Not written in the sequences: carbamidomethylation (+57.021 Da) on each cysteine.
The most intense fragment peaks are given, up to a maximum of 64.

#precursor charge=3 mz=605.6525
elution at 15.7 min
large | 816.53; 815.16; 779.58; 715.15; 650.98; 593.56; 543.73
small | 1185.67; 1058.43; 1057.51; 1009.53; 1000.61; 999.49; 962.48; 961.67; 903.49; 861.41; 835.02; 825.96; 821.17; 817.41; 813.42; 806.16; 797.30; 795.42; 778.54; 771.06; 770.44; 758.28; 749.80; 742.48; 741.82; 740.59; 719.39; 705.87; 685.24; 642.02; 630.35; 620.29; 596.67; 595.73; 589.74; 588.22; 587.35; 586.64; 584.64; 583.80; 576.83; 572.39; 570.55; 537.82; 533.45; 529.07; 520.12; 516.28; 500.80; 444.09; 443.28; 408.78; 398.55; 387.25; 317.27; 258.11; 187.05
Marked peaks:
317.27 → y3 +GIK
533.45 → y5 +SE
620.29 → y6 +S
719.39 → y7 +V
816.53 → y8 +P
903.49 → y9 +S
1057.51 → y11 +GP
1185.67 → y12 +K
593.56 → y12^2
650.98 → y13^2 +N(+0.98)
715.15 → y14^2 +K
779.58 → y15^2 +E
815.16 → y16^2 +A
543.73 → y16^3
576.83 → y17^3 +V
187.05 → b2 +SV
387.25 → b4 +AE
630.35 → b6 +KN(+0.98)
758.28 → b7 +K
999.49 → b10 +GPS
749.80 → b15^2
778.54 → b16^2 +G
835.02 → b17^2 +I
516.28 → y5-17
806.16 → y16-18^2
537.82 → y16-18^3
797.30 → b8-18
817.41 → y8+i
1058.43 → y11+i
Peptide call: SVAEKN(+0.98)KGPSPVSSEGIK
Confidence: fairly high
Modified residues: deamidation on N6
Formula: C77H131N21O29
Error: -3.6 ppm
Intensity explained: 73%
Bonds covered: 15 of 17
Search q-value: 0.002
Source protein: Solute carrier family 12 member 5 (Slc12a5, Q91V14)
Residues: 1035-1052
Species: Mus musculus
Neutral mass: 1813.936 Da
Order taken from the database: G8-P9, S14-E15

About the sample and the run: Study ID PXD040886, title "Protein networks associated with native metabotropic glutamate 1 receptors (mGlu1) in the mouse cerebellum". Sample origin: Mus musculus. Proteins were proteolysed with trypsin. The peptide ions were fragmented by CID; the mass spectrometer was LTQ Orbitrap. Fragments were measured at unit resolution, so match them within 0.5 m/z.